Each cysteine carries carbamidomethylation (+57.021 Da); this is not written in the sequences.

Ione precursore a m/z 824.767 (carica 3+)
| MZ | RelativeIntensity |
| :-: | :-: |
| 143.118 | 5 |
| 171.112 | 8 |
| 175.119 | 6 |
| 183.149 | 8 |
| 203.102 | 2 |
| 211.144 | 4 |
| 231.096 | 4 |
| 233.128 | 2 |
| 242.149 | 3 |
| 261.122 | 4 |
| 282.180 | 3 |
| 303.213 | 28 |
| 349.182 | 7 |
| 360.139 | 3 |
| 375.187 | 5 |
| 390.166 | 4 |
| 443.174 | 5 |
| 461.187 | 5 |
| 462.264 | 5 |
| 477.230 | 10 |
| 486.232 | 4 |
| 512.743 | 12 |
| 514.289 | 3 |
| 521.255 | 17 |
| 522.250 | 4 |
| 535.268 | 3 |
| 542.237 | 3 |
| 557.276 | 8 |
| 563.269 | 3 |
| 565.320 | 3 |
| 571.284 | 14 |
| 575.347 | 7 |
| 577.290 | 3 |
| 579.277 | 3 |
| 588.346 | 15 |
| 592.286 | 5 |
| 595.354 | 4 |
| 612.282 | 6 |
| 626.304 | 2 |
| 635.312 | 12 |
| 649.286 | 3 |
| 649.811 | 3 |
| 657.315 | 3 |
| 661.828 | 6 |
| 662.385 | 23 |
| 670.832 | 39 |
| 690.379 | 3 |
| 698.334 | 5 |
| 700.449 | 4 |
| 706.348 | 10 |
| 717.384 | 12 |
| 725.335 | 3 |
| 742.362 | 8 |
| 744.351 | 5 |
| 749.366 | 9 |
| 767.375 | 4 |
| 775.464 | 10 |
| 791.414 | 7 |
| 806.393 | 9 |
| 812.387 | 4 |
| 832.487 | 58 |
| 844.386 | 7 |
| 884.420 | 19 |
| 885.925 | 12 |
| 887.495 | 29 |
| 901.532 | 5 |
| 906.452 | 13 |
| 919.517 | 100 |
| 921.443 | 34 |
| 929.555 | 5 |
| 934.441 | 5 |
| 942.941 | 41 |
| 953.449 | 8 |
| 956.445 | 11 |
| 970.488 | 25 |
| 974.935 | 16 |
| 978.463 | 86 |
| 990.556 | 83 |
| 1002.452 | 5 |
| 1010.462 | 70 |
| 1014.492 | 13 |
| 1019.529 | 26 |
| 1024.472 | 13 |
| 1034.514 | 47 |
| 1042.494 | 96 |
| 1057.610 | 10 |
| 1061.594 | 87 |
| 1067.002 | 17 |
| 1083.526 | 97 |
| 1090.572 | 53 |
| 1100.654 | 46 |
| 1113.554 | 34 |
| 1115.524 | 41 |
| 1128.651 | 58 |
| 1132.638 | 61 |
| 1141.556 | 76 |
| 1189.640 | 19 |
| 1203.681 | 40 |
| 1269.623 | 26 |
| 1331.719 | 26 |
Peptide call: LLRPDCESAVQAAAASGLSLLSSR (confidence 0.99)
Formula: C103H178N32O36S
Monoisotopic mass: 2471.2802 Da
Explained intensity: 45%
Source protein: SAM domain-containing protein (PPAR00522_LOCUS8992, A0A7S0UYY4)
Location: 203-226
Observed mass: 2471.279 Da
Residues the ladder does not order: L1-D5, C6-E7
Peaks accounted for:
y1: 175.119
y3: 349.182
y4: 462.264
y5: 575.347
y6: 662.385
y7: 775.464
y8: 832.487
y9: 919.517
y10: 990.556
y11: 1061.594
y12: 1132.638
y13: 1203.681
y14: 1331.719
b5: 595.354
b7: 884.420
b8++: 486.232
b9: 1042.494
b10: 1141.556
b10++: 571.284
b11: 1269.623
b11++: 635.312
b12++: 670.832
b13++: 706.348
b8-H2O: 953.449
b8-H2O++: 477.230
b9-H2O: 1024.472
b9-H2O++: 512.743
b11-H2O++: 626.304
b12-H2O++: 661.828
b16-NH3++: 812.387
internal AV-CO: 143.118
internal AV: 171.112

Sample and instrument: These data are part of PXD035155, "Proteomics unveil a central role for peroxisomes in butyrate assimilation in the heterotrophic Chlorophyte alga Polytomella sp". The sample was obtained from Polytomella sp. SAG 198.80. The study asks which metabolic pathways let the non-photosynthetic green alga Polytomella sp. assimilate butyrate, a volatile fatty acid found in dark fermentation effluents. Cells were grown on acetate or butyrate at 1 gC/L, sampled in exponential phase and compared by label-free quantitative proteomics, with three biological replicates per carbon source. The digestion used trypsin. Instrument: Q Exactive HF.